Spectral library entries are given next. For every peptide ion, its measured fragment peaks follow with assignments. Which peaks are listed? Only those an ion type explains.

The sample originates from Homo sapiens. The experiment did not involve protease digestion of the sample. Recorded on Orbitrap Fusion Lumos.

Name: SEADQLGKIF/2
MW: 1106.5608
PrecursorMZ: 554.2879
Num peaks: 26
120.0806 45 imm(F)
166.0860 57 y1
189.0865 69 a2
217.0815 93 b2
279.1695 24 y2
288.1185 17 b3
299.2069 23 int(LGK)
315.1291 15 int(ADQ)
403.1446 12 b4
407.2643 8 y3
412.2901 14 int(LGKI)
428.2125 8 int(ADQL)
464.2852 48 y4
531.2026 15 b5
577.3692 27 y5
626.2758 11 b6-H2O
644.2873 32 b6
688.4020 19 y6-NH3
701.3086 17 b7
705.4261 16 y6
820.4538 38 y7
829.4029 53 b8
891.4917 100 y8
914.4932 22 a9
924.4767 12 b9-H2O
942.4866 76 b9
Estimated confidence: 99%

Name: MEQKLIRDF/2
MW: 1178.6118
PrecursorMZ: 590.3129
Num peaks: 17
233.0948 3 a2
261.0896 4 b2
389.1480 3 b3
437.2132 4 y3
550.2971 7 y4
630.3264 2 b5
663.3813 14 y5
743.4120 1 b6
791.4762 12 y6
899.5117 3 b7
901.5251 11 y7-H2O
902.5101 8 y7-NH3
919.5343 16 y7
1014.5382 6 b8
1030.5615 6 y8-H2O
1048.5767 8 y8
1179.6160 100 prec
Estimated confidence: 99%